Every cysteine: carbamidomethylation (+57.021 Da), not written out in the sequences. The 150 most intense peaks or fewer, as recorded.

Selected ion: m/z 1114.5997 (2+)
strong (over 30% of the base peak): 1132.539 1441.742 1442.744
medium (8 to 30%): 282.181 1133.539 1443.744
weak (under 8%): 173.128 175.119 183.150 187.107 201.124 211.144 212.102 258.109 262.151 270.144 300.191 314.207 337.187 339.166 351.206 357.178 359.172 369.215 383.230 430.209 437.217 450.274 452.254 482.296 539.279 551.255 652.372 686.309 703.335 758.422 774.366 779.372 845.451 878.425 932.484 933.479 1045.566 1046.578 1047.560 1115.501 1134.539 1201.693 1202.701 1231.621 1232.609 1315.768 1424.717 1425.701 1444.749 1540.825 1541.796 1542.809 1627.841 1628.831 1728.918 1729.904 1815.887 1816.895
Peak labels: 175.119 [y1 +R], 703.335 [y5], 774.366 [y6 +A], 1132.539 [y9 +PFN], 1231.621 [y10 +V], 1441.742 [y12 +PL], 1540.825 [y13 +V], 1627.841 [y14 +S], 187.107 [b2 +VS], 300.191 [b3 +L], 686.309 [y5-17], 1424.717 [y12-17], 282.181 [b3-18], 482.296 [b5-18], 173.128 [int(SL-28)], 183.150 [int(PL-28)], 201.124 [int(SL)], 211.144 [int(PL)], 212.102 [int(PN)], 314.207 [int(SLL)], 359.172 [int(PFN)], 430.209 [int(PFNA)], 1133.539 [y9 iso1], 1134.539 [y9 iso2], 1442.744 [y12 iso1], 1443.744 [y12 iso2], 1444.749 [y12 iso3], 1628.831 [y14 iso1]
Peptide: VSLLSTSVPLVPFNAPNWMR [confident, 99%]
Share of listed intensity explained: 79% | Bonds covered: 10 of 19 | Measured neutral mass: 2227.185 Da

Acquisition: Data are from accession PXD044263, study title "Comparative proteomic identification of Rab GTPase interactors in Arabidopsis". Sample species: Arabidopsis thaliana. Conditions of this sample: strain: Col-0; material: roots; treatment: naphthyl acetic acid; dose: 5 µM; time: 3 days after treatment (17 days growth); medium: 0.3x Murashige and Skoog, 1% sucrose, liquid; extract: anti-GFP co-immunoprecipitation of crosslinked microsomes. Protein cleavage by trypsin. Mass spectrometer: Q Exactive.